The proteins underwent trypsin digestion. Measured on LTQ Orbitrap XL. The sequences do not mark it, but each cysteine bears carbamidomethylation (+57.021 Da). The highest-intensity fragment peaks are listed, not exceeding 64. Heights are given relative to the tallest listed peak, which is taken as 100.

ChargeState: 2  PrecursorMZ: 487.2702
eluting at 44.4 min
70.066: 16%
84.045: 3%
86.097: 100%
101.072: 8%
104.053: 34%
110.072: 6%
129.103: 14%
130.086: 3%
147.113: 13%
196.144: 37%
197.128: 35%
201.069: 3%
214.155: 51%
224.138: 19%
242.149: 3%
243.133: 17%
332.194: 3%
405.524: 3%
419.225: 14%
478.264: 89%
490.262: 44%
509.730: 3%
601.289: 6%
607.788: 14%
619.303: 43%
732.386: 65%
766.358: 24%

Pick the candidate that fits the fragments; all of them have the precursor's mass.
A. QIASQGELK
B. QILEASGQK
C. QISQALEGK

B (QILEASGQK). b and y ions that find a matching peak: 3 for A, 7 for B and 3 for C.

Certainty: secure, 99%
Fragment matches: E-H2O immonium at 84.045 | L/I immonium at 86.097 | a1 at 101.072 | y1-H2O at 129.103 | y1-NH3 at 130.086 | y1 at 147.113 | a2 at 214.155 | b2-H2O at 224.138 | b2 at 242.149 | internal LE at 243.133 | y3 at 332.194 | y4 at 419.225 | precursor-H2O++ at 478.264 | y5 at 490.262 | y6-H2O at 601.289 | y6 at 619.303 | y7 at 732.386